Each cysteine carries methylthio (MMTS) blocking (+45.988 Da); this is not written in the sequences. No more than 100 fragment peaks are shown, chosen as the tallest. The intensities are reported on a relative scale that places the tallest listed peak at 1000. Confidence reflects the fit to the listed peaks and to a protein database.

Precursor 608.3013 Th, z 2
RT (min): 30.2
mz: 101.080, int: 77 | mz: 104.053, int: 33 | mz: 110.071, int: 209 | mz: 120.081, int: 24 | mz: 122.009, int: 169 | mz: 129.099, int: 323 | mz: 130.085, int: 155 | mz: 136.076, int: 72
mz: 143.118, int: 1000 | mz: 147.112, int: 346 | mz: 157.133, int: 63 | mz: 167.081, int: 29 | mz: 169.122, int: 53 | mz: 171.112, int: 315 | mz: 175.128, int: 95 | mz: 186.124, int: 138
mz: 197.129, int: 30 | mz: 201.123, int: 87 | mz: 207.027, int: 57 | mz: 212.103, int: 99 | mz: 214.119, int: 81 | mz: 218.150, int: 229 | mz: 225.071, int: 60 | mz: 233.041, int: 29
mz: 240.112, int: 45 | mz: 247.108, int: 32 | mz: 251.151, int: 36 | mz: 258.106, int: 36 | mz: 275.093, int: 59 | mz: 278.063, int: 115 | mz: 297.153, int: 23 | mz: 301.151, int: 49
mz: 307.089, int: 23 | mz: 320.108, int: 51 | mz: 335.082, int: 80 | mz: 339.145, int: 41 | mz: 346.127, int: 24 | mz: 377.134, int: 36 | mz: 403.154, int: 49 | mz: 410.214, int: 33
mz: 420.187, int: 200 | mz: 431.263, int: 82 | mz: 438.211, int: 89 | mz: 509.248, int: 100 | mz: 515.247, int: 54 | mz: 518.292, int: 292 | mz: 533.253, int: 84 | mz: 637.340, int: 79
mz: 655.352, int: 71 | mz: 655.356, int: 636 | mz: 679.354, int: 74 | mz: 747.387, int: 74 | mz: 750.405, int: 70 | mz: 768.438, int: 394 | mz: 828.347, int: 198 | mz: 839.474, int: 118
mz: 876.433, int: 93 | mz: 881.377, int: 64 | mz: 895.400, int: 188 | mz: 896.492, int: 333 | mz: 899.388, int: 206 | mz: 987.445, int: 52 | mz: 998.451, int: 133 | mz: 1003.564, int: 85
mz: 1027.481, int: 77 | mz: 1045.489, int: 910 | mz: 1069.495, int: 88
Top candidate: GLCGAIHSNVAK (prob. 0.99)
Monoisotopic mass: 1214.5900 Da; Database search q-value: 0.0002; Neutral mass: 1214.588 Da
Fragment assignments: 110.071 imm H, 130.085 y1-NH3+, 143.118 a2+, 147.112 y1+, 171.112 b2+, 186.124 NV-CO internal, 201.123 y2-NH3+, 207.027 CG internal, 214.119 NV internal, 218.150 y2+, 251.151 IH internal, 278.063 CGA internal, 301.151 SNV internal, 320.108 b3+, 377.134 b4+, 431.263 y4+, 438.211 HSNV internal, 518.292 y5+, 637.340 y6-H2O+, 655.352 y6+, 768.438 y7+, 839.474 y8+, 881.377 b9-H2O+, 896.492 y9+, 899.388 b9+, 998.451 b10+, 1027.481 y10-H2O+, 1045.489 y10+, 1069.495 b11+

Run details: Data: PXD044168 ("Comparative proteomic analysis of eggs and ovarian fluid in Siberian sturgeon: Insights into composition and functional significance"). In terms of species, the sample is from Acipenser baerii. Cleavage enzyme: trypsin. Tandem mass spectra were obtained on Orbitrap Exploris 480.